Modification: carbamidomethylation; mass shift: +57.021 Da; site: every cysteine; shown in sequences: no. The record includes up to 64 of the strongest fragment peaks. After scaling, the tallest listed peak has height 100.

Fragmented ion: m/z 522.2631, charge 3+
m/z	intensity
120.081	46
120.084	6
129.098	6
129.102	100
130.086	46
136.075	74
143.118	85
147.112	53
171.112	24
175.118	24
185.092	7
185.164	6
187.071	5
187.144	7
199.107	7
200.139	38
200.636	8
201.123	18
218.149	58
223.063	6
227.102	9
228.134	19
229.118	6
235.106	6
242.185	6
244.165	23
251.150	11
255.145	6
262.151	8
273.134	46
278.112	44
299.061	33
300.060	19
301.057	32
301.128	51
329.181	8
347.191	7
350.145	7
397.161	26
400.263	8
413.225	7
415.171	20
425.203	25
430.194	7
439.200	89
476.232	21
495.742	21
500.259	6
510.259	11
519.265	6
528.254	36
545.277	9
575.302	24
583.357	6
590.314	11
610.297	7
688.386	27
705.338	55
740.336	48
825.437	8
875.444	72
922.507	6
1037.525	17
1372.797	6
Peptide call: HYNLPDHLVEEAK - almost certain, 99%
Elemental formula: C70H105N19O22
Theoretical neutral mass: 1563.7682 Da
Observed mass: 1563.767 Da
Identified fragments:
mz,ion
129.102,y1-H2O
439.200,b7^2+
136.075,immonium Y
218.149,y2
147.112,y1
301.128,b2
740.336,b6
130.086,y1-NH3
273.134,a2
278.112,internal YN
200.139,y2-H2O
528.254,b4
688.386,y6
397.161,b3-H2O
575.302,y5
476.232,y4
495.742,b8^2+
415.171,b3
228.134,internal NL
201.123,y2-NH3
1037.525,y9
251.150,internal HL
510.259,y9-H2O^2+
545.277,b9^2+
329.181,y3-H2O
825.437,y7
413.225,y7^2+
350.145,internal PDH
347.191,y3
430.194,b7-H2O^2+
229.118,internal VE
500.259,a4
519.265,y9^2+

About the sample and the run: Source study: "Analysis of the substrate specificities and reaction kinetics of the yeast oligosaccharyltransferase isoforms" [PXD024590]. Sample species: Saccharomyces cerevisiae. Recorded for this sample: strain: BY4742 derivative; material: purified oligosaccharyltransferase complex; genotype: OST3 complex only (ost6 deletion, OST3 overexpression, OST4-1D4 tag); extract: tryptic peptides, EndoH deglycosylated. Digestion protease: trypsin. Fragmentation: HCD; instrument: Q Exactive.